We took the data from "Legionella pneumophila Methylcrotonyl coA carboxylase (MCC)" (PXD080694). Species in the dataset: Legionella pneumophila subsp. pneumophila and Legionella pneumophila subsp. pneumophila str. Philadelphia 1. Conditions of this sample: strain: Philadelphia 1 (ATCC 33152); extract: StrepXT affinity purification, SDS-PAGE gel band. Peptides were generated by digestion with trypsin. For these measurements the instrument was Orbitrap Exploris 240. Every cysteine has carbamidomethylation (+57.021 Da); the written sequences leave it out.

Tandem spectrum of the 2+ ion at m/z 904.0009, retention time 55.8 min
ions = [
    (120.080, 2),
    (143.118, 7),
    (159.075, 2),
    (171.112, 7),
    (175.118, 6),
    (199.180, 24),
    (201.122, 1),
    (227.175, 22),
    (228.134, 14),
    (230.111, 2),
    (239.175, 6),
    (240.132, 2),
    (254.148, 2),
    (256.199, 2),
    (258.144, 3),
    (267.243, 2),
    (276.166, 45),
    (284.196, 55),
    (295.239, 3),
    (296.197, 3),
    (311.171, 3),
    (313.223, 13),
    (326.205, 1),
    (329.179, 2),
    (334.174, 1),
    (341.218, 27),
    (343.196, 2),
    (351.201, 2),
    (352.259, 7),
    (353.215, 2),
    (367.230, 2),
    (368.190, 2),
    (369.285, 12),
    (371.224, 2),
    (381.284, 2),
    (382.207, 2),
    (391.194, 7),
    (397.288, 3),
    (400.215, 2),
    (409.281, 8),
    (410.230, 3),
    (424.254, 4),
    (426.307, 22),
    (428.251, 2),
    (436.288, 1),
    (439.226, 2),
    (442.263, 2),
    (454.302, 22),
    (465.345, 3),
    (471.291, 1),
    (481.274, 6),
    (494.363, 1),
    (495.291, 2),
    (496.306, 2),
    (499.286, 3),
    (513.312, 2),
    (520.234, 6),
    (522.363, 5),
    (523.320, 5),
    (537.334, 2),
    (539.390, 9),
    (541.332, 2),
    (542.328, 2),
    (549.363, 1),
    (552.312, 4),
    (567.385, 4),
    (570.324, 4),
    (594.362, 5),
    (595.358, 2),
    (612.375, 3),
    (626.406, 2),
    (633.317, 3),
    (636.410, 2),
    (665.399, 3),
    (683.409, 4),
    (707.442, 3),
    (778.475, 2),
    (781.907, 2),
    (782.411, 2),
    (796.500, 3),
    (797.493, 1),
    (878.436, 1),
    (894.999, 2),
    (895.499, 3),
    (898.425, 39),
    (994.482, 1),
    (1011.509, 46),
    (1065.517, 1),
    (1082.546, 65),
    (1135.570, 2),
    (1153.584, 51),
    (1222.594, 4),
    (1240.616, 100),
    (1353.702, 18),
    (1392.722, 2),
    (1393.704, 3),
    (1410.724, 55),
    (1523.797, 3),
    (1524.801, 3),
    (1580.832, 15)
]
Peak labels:
y1: 175.12
y2: 276.17
y3: 391.19
y4: 520.23
y5: 633.32
y8: 898.43
y9: 1011.51
y10: 1082.55
y11: 1153.58
y12: 1240.62
y13: 1353.70
y14: 1410.72
y15: 1523.80
y16: 1580.83
b2: 227.18
b3: 284.20
b5: 454.30
b6: 567.39
y9-NH3: 994.48
y10-NH3: 1065.52
y11-H2O: 1135.57
y12-H2O: 1222.59
y14-H2O: 1392.72
y14-NH3: 1393.70
y16-H2O 2+: 781.91
b5-H2O: 436.29
b7-H2O: 636.41
b8-H2O: 707.44
b9-H2O: 778.48
a2: 199.18
a3: 256.20
a5: 426.31
a6: 539.39
prec-H2O 2+: 895.00
int LG-CO: 143.12
int SA: 159.08
int LG: 171.11
int LS: 201.12
int GLG: 228.13
int SAA: 230.11
int GLS-H2O: 240.13
int GLS: 258.14
int GLSA: 329.18
int LGLG: 341.22
int LSAA: 343.20
y16-H2O 2+ M+1: 782.41
prec-H2O 2+ M+1: 895.50
y15 M+1: 1524.80
Sequence: ILGLGLSAALN(-nh3)APIEDTR
Probability: 0.70
Alternatives: none